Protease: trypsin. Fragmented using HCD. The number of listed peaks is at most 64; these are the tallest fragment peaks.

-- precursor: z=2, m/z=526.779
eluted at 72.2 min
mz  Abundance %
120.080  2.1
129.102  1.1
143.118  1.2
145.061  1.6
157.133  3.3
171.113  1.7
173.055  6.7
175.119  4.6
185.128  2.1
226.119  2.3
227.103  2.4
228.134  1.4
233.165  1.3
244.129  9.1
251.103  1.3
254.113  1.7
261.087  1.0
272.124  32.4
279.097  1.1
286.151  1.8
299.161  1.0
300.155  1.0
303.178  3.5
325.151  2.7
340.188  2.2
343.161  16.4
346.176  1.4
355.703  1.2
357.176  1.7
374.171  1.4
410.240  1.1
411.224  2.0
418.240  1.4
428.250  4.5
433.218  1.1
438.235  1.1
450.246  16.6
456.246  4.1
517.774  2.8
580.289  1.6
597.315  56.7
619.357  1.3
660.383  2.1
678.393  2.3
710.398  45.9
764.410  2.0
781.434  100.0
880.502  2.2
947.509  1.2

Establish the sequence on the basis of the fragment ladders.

The neutral mass of the precursor (m/z 526.779, 2+) is 1051.543 Da.

Reading from the C-terminal end, the y series starts at water plus a proton (19.018):
y1 175.119: +156.101 = R
y2 303.178: +128.059 = Q
y3 450.246: +147.068 = F
y4 597.315: +147.069 = F
y5 710.398: +113.083 = L/I
y6 781.434: +71.036 = A
y7 880.502: +99.068 = V
Gap from the last y ion to MH+: 172.05 = tentatively D + G, order unknown

b-ion ladder, read starting at the N-terminus, from a single proton (1.007):
b2 173.055: +172.048 = tentatively D + G, order unknown
b3 272.124: +99.069 = V
b4 343.161: +71.037 = A
b5 456.246: +113.085 = L/I

Result: (172.048 Da)VALFFQR, incomplete where a mass is shown. Read L as L or I.

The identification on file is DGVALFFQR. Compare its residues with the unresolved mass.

172.048 = DG (calculated 172.048)
Total: 1051.545 Da calculated, 1051.543 Da from the precursor.

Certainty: 99%
Marked peaks: F immonium at 120.08, int(VA-28) at 143.12, a(2) at 145.06, int(AL-28) at 157.13, int(VA) at 171.11, b(2) at 173.06, y(1) at 175.12, int(AL) at 185.13, int(GVA) at 228.13, a(3) at 244.13, b(3)-18 at 254.11, b(3) at 272.12, y(2)-17 at 286.15, y(4)^2 at 299.16, y(2) at 303.18, b(4)-18 at 325.15, b(4) at 343.16, y(5)^2 at 355.70, a(5) at 428.25, y(3)-17 at 433.22, b(5)-18 at 438.24, y(3) at 450.25, b(5) at 456.25, precursor-18^2 at 517.77, y(4)-17 at 580.29, y(4) at 597.32, y(5) at 710.40, y(6)-17 at 764.41, y(6) at 781.43, y(7) at 880.50